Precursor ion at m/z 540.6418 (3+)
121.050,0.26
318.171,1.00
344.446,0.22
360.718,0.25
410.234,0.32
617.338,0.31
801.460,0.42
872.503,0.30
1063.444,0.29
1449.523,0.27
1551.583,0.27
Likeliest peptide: RINHNIAALNTLNR (confidence 90%)
Formula: C68H118N26O20 | Theoretical neutral mass: 1618.9016 Da | Bonds covered: 4 of 13 | Protein match: Flagellin (hag, P02968) | Organism: Bacillus subtilis | Precursor neutral mass: 1618.904 Da | Residues whose order the peaks leave open: R1-N5, A8-L9, N10-R14
Fragment annotation: y(5) = 617.34 | y(7) = 801.46 | y(8) = 872.50 | b(5)²⁺ = 318.17 | b(7)²⁺ = 410.23

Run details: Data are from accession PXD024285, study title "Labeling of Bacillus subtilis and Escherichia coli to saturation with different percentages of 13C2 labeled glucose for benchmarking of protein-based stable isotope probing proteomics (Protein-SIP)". The study's record names Escherichia coli and Bacillus subtilis subsp. subtilis 6051-HGW. Digest: trypsin. Spectra were acquired by HCD fragmentation; the instrument was Q Exactive Plus.